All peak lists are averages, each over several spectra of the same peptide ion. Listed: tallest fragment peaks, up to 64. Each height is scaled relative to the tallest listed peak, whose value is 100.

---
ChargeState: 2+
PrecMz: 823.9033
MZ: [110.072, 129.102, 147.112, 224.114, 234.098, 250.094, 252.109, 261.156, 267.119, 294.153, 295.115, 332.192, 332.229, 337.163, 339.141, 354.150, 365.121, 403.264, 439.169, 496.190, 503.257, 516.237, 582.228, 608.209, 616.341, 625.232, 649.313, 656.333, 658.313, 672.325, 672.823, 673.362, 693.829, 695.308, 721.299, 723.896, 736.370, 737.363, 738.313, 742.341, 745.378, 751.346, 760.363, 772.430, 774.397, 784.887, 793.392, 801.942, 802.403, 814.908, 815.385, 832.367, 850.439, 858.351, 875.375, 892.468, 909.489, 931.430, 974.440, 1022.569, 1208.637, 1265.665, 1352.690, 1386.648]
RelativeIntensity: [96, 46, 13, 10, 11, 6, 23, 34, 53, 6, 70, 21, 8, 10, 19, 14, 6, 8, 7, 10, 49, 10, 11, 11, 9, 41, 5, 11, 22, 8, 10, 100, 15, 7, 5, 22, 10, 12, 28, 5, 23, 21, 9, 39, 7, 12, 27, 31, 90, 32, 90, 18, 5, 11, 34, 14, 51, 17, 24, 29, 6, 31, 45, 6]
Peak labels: y1 (147.112) | y2 (261.156) | y3 (332.192) | y5 (503.257) | y6 (616.341) | y7 (673.362) | y8 (772.430) | y9 (909.489) | y10 (1022.569) | y12 (1208.637) | y13 (1265.665) | y14 (1352.690) | y15²⁺ (745.378) | b3 (295.115) | b5 (439.169) | b6 (496.190) | b7 (625.232) | b8 (738.313) | b9 (875.375) | b10 (974.440) | b11²⁺ (516.237) | b14²⁺ (658.313) | b15 (1386.648) | b15²⁺ (693.829) | y1-H2O (129.102) | y7-NH3 (656.333) | y9-NH3 (892.468) | y15-H2O²⁺ (736.370) | b16-NH3²⁺ (742.341) | a3 (267.119) | precursor-NH3²⁺ (815.385) | internal HVG (294.153) | internal GHSG (339.141) | immonium H (110.072)
Proposed sequence: (carb)-GGHSGGEIHVGLGNANK (almost certain)
Modifications: carbamylation on the N-terminus
Molecular formula: C67H107N25O24
Intensity explained: 70%
Protein: Cytosol non-specific dipeptidase (pepD, P15288)
Species: Escherichia coli

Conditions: The sample was prepared from Escherichia coli. Fragmentation was carried out by HCD.